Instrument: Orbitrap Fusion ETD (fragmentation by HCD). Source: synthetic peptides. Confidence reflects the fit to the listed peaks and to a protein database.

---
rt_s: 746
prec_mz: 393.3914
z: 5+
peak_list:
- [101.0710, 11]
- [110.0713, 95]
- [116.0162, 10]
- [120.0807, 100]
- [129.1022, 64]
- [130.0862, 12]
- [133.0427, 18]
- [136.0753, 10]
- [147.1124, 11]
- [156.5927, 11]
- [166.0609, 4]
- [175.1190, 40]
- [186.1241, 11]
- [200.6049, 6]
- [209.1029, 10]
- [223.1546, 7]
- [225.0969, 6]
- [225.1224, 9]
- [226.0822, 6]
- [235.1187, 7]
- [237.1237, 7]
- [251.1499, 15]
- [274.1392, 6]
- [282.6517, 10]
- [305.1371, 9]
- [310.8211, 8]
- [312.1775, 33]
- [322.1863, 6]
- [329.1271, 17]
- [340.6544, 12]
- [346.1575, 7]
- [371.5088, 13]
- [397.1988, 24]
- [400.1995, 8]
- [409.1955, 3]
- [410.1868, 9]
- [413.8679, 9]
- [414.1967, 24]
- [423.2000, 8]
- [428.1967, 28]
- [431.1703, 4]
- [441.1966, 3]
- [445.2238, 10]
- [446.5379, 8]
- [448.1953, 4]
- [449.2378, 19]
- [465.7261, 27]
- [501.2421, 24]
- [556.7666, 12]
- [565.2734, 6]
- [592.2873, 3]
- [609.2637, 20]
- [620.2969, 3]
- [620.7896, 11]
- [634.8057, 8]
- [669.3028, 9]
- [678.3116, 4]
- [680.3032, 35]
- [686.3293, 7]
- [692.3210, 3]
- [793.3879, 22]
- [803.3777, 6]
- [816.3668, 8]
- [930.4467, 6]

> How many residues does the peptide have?
Length: 16 residues.

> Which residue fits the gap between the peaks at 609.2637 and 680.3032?
Measured gap 71.0395 versus residue mass 71.0371: a match to alanine (A).

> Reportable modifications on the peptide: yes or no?
Yes (carbamidomethylation on C1 and carbamidomethylation on C13).

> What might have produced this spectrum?
#1 C[Carbamidomethyl]GKVFNQQAHLAC[Carbamidomethyl]HHR (prob. 99%)

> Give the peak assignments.
175.12 (y1), 312.18 (y2), 156.59 (y2^2), 449.24 (y3), 225.12 (y3^2), 609.26 (y4), 305.14 (y4^2), 680.30 (y5), 340.65 (y5^2), 793.39 (y6), 397.20 (y6^2), 930.45 (y7), 465.73 (y7^2), 310.82 (y7^3), 501.24 (y8^2), 565.27 (y9^2), 686.33 (y11^2), 346.16 (b3), 445.22 (b4), 592.29 (b5), 556.77 (y9-NH3^2), 620.79 (y10-NH3^2), 329.13 (b3-NH3), 428.20 (b4-NH3), 133.04 (a1), 186.12 (internal GK), 209.10 (internal AH), 223.15 (internal HL-CO), 251.15 (internal HL), 322.19 (internal AHL), 101.07 (Imm-Q), 110.07 (Imm-H), 120.08 (Imm-F)